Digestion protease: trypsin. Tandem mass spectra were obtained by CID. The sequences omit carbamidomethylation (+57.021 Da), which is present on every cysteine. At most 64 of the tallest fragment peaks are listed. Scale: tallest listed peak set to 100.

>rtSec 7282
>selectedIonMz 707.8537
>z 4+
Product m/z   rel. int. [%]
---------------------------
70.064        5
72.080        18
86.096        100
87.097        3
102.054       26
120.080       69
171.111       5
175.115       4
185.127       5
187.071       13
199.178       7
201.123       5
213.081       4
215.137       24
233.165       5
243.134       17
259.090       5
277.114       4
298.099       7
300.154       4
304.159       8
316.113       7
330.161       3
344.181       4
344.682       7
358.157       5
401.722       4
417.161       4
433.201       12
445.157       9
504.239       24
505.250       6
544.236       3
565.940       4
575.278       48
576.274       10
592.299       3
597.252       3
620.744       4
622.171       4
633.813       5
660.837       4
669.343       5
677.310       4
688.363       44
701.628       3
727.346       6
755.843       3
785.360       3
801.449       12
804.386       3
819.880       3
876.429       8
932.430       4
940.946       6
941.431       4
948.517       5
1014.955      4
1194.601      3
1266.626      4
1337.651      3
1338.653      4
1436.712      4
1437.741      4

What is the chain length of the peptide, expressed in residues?
The peptide has 25 residues.

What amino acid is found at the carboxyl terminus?
The residue is arginine (R).

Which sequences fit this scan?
{"LETVESELHDIAVEEGEFLLAAEER": "very high, 99%"}

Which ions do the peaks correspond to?
y2 = 304.159; y3 = 433.201; y4 = 504.239; y5 = 575.278; y6 = 688.363; y6 2+ = 344.682; y7 = 801.449; y8 = 948.517; b2 = 243.134; b3 = 344.181; b11 = 1266.626; b11 2+ = 633.813; b12 = 1337.651; b12 2+ = 669.343; b13 = 1436.712; b16 2+ = 876.429; b17 2+ = 940.946; a2 = 215.137; internal AV = 171.111; internal IA = 185.127; internal EG = 187.071; internal TV = 201.123; internal EE = 259.090; internal DIA = 300.154; internal EEG = 316.113; internal EEGE = 445.157; imm(V) = 72.080; imm(L/I) = 86.096; imm(E) = 102.054; imm(F) = 120.080; imm(L/I) 13C = 87.097; b12 13C = 1338.653

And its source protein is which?
A-type ATP synthase subunit I (atpI, I3R1C6), residues 233 to 257.

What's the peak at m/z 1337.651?
You are looking at b12 at m/z 1337.651, which corresponds to the first 12 residues (LETVESELHDIA), charge 1+.

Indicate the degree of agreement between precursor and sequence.
Calculation gives m/z 707.8514, hence an error of +3.3 ppm.